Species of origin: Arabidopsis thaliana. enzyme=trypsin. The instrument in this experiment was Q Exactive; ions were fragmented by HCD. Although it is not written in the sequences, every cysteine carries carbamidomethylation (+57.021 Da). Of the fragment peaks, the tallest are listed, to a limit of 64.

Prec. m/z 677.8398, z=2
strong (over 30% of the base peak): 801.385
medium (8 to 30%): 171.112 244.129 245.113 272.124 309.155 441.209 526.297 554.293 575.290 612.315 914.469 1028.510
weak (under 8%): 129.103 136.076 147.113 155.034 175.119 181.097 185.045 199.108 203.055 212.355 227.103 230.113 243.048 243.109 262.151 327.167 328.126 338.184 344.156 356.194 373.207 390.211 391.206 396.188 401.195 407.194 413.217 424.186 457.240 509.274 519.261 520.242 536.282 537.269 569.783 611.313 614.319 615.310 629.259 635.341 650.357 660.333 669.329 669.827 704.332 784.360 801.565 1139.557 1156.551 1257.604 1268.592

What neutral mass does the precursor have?
Taking the proton mass 1.00728 off the m/z and then multiplying by 2 gives 1353.665 Da.

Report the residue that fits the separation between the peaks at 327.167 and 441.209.
A gap of 114.042 fits asparagine (N), residue mass 114.043.

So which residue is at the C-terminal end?
Arginine, written R.

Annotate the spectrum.
| m/z | ion |
|---|---|
| 175.119 | y1 |
| 262.151 | y2 |
| 390.211 | y3 |
| 575.290 | y5 |
| 704.332 | y6 |
| 801.385 | y7 |
| 401.195 | y7^2+ |
| 914.469 | y8 |
| 1028.510 | y9 |
| 199.108 | b2 |
| 327.167 | b3 |
| 441.209 | b4 |
| 554.293 | b5 |
| 344.156 | y6-NH3^2+ |
| 784.360 | y7-NH3 |
| 569.783 | y10-H2O^2+ |
| 181.097 | b2-H2O |
| 309.155 | b3-H2O |
| 424.186 | b4-NH3 |
| 536.282 | b5-H2O |
| 537.269 | b5-NH3 |
| 171.112 | a2 |
| 413.217 | a4 |
| 526.297 | a5 |
| 669.329 | prec-NH3^2+ |
| 227.103 | internal-PE |
| 230.113 | internal-TQ |
| 243.109 | internal-QN |
| 356.194 | internal-QNL |
| 457.240 | internal-TQNL |
| 669.827 | prec-NH3^2+ iso1 |

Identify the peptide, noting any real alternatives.
- PTQNLPEGQQSR 0.99

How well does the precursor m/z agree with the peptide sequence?
Theory gives m/z 677.8391; the error is then +1.0 ppm.

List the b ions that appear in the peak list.
b2, b3, b4 and b5.

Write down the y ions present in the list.
y1, y2, y3, y5, y6, y7, y8 and y9.

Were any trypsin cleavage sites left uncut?
Zero.